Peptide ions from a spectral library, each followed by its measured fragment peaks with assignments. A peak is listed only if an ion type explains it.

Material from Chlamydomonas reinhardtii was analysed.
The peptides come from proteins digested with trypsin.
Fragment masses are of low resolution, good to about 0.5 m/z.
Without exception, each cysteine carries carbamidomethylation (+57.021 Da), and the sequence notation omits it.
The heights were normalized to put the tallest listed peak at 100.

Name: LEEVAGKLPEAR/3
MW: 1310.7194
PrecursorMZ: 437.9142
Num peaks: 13
175.12 5 y1+
215.13 13 a2+
243.17 15 b2+
246.16 5 y2+
372.25 6 b3+
375.11 3 y3+
421.42 22 y8++
471.09 19 y9++ or b4+
526.42 8 y10-H2O++
535.50 100 y10++
585.31 3 y5+
599.92 22 y11++
727.37 3 b7+
Est. probability: 0.99

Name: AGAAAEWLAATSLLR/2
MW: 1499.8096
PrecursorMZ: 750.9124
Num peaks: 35
288.21 18 y2+
401.31 37 y3+
471.15 16 b6+
488.24 61 y4+
489.19 14 y4+ isotope
589.34 67 y5+
590.30 16 y5+ isotope
657.31 37 b7+
660.37 76 y6+
661.38 30 y6+ isotope
731.39 100 y7+
770.34 48 b8+
771.31 16 b8+ isotope
823.42 9 b9-H2O+
841.36 57 b9+
842.43 21 b9+ isotope
844.53 61 y8+
845.52 19 y8+ isotope
912.46 41 b10+
913.39 18 b10+ isotope
995.54 21 b11-H2O+
996.54 11 b11-H2O+ isotope
1013.47 46 b11+
1014.48 9 b11+ isotope
1030.62 66 y9+
1031.65 27 y9+ isotope
1082.50 12 b12-H2O+
1083.55 7 b12-H2O+ isotope
1159.65 31 y10+
1160.64 17 y10+ isotope
1195.63 11 b13-H2O+
1230.63 13 y11+
1231.68 10 y11+ isotope
1326.73 12 b14+
1327.75 13 b14+ isotope
Est. probability: 0.99

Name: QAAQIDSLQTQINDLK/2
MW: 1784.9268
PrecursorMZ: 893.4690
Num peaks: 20
382.15 9 b4-NH3+
489.27 16 y4+
495.24 13 b5-NH3+
602.32 11 y5+
627.27 7 b6+
714.37 7 b7+
827.42 25 b8+
831.50 30 y7+
832.52 16 y7+ isotope
884.63 100 precursor-H2O++
942.51 10 y8-NH3+
1072.51 7 y9+
1156.60 21 a11+
1159.61 28 y10+
1160.67 19 y10+ isotope
1274.63 36 y11+
1275.66 31 y11+ isotope
1297.72 12 b12+
1387.69 15 y12+
1388.84 11 y12+ isotope
Est. probability: 0.99

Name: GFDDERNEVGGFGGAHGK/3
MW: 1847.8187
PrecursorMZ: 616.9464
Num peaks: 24
205.09 7 b2+
365.82 10 y8++
394.30 38 y9++ or y4-H2O+
508.52 7 y11++
526.26 50 y6+
527.20 11 y6+ isotope
531.86 20 b9++
560.34 13 b10++
643.39 9 y13++
653.41 7 b12-H2O++
662.36 8 b12++
673.41 12 y7+
674.39 6 y7+ isotope
707.91 25 y14++
730.49 17 y8+
755.22 8 b15++
787.44 100 y9+
788.39 39 y9+ isotope
823.16 88 y16++
886.57 20 y10+
963.50 22 b8+
964.55 11 b8+ isotope
1062.51 16 b9+
1063.47 9 b9+ isotope
Est. probability: 0.99

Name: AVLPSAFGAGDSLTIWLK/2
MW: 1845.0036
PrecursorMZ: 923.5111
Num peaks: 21
446.28 7 y3+
660.44 3 y5+
686.38 5 b7+
743.60 4 b8+
773.63 7 y6+
782.25 100 y15++
814.54 5 b9+
838.50 10 y16++
860.60 4 y7+
861.59 3 y7+ isotope
1032.68 9 y9+
1033.71 6 y9+ isotope
1103.62 4 y10+
1104.72 3 y10+ isotope
1158.74 3 a13+
1160.78 14 y11+
1161.68 11 y11+ isotope
1307.79 8 y12+
1308.84 7 y12+ isotope
1400.85 4 b15+
1562.92 6 y15+
Est. probability: 0.99

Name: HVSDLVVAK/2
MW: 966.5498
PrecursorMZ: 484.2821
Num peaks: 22
147.10 3 y1+
209.11 31 a2+
218.18 9 y2+
237.10 39 b2+
317.18 7 y3+
439.08 11 b4+
440.09 3 b4+ isotope
475.51 87 precursor-H2O++
529.33 15 y5+
530.36 4 y5+ isotope
552.28 3 b5+
644.42 3 y6+
651.26 16 b6+
652.28 6 b6+ isotope
731.39 100 y7+
732.36 38 y7+ isotope
750.38 16 b7+
751.42 5 b7+ isotope
821.41 12 b8+
822.37 7 b8+ isotope
830.44 24 y8+
831.47 10 y8+ isotope
Est. probability: 0.99